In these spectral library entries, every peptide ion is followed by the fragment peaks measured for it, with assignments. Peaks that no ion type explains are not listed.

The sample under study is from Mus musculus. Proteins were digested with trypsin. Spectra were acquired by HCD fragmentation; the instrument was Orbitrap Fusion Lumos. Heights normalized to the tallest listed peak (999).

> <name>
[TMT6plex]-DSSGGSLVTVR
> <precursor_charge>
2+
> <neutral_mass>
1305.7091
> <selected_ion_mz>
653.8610
158.09;130 <y1-NH3>
173.13;142 <internal SL-CO>
175.12;669 <y1>
201.12;256 <internal SL>
230.17;593 <whole tag>
257.16;115 <y2-NH3>
274.19;87 <y2>
317.20;97 <a1>
345.20;410 <b1>
358.21;115 <y3-NH3>
404.23;115 <a2>
432.23;105 <b2>
633.30;181 <b5>
644.86;226 <parent-H2O++>
692.34;147 <a6>
702.32;248 <b6-H2O>
720.33;999 <b6>
788.46;126 <y8>
805.42;200 <a7>
815.41;171 <b7-H2O>
833.42;807 <b7>
875.49;140 <y9>
932.49;392 <b8>
944.51;83 <y10-H2O>
962.53;917 <y10>
1015.53;242 <b9-H2O>
1033.53;206 <b9>
//
Certainty: 99%

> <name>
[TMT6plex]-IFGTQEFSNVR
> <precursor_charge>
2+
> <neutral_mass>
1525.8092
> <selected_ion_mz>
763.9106
120.08;63 <immonium F>
175.12;225 <y1>
202.08;46 <internal SN>
230.17;999 <whole tag>
257.16;52 <y2-NH3>
258.11;56 <internal QE>
274.19;57 <y2>
315.26;351 <a1>
343.25;310 <b1>
371.20;62 <y3-NH3>
388.23;40 <y3>
462.33;46 <a2>
475.26;53 <y4>
490.32;127 <b2>
547.34;104 <b3>
620.40;41 <a4>
622.33;207 <y5>
630.38;55 <b4-H2O>
648.39;148 <b4>
748.45;49 <a5>
751.38;43 <y6>
776.45;211 <b5>
877.50;64 <a6>
879.43;64 <y7>
905.49;322 <b6>
980.48;58 <y8>
1037.50;221 <y9>
1052.56;66 <b7>
1139.59;50 <b8>
1184.57;475 <y10>
1253.63;71 <b9>
//
Certainty: 99%